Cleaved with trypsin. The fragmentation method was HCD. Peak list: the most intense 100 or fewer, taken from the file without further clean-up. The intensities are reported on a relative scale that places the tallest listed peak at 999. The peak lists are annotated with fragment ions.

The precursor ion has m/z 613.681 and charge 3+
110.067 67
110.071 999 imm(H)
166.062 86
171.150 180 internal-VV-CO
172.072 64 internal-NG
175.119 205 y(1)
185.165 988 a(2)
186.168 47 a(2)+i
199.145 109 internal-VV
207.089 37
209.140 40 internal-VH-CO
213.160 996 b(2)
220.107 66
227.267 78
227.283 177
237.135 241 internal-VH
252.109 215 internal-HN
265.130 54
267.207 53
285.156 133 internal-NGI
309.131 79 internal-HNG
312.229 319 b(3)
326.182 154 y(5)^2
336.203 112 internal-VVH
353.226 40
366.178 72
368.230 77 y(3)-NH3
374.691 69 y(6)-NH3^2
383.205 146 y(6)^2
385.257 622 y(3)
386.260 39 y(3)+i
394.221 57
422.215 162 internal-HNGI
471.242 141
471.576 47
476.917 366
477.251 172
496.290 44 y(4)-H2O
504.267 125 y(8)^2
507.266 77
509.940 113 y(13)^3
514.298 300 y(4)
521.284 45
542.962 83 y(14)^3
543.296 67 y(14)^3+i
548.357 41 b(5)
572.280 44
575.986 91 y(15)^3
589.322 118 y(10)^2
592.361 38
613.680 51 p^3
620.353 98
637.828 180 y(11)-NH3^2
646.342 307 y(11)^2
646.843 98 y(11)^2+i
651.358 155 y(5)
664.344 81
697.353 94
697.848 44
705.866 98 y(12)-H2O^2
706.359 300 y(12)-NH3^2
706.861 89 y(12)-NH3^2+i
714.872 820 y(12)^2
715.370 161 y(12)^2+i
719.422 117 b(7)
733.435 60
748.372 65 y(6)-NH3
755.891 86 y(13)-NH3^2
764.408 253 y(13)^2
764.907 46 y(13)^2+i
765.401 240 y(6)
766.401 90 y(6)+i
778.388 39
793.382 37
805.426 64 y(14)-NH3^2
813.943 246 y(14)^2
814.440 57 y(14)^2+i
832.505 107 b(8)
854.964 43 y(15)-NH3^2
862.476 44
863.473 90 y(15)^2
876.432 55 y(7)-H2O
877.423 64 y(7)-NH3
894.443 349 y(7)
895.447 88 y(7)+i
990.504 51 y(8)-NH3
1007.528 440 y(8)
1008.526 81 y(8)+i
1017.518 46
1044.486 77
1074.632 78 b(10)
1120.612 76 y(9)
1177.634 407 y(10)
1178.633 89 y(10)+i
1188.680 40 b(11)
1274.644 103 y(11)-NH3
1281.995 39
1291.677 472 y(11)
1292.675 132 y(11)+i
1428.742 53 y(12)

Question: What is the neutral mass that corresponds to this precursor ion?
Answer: 1838.021 Da, where the mass equals 3 times (m/z − 1.00728).

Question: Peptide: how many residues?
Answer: Its length is 16 residues.

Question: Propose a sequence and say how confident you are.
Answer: IVVVHNGIIENHEPLR
Conf.: firm, 99%